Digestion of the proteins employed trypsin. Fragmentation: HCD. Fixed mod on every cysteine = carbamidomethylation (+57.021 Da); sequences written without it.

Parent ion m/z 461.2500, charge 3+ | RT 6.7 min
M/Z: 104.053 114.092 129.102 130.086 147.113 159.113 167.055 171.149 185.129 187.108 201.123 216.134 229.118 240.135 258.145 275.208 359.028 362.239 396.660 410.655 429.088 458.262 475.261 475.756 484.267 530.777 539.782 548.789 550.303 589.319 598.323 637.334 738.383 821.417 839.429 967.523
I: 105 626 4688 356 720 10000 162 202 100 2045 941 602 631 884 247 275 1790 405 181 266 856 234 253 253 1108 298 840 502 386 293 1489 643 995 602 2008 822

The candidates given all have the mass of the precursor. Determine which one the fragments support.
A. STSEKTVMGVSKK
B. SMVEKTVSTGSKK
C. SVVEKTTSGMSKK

The answer is C. Number of matched b and y ions: 3 for A, 3 for B and 12 for C.

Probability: 99%
Peak annotations: 104.053 = M immonium; 129.102 = y1-H2O; 130.086 = y1-NH3; 147.113 = y1; 159.113 = a2; 187.108 = b2; 201.123 = VE-CO internal; 216.134 = SK internal; 229.118 = VE internal; 240.135 = EK-H2O internal; 258.145 = EK internal; 275.208 = y2; 362.239 = y3; 458.262 = VEKT internal; 475.756 = y9-NH3++; 484.267 = y9++; 539.782 = y10-H2O++; 548.789 = y10++; 550.303 = y5; 589.319 = y11-H2O++; 598.323 = y11++; 637.334 = y6; 738.383 = y7; 821.417 = y8-H2O; 839.429 = y8; 967.523 = y9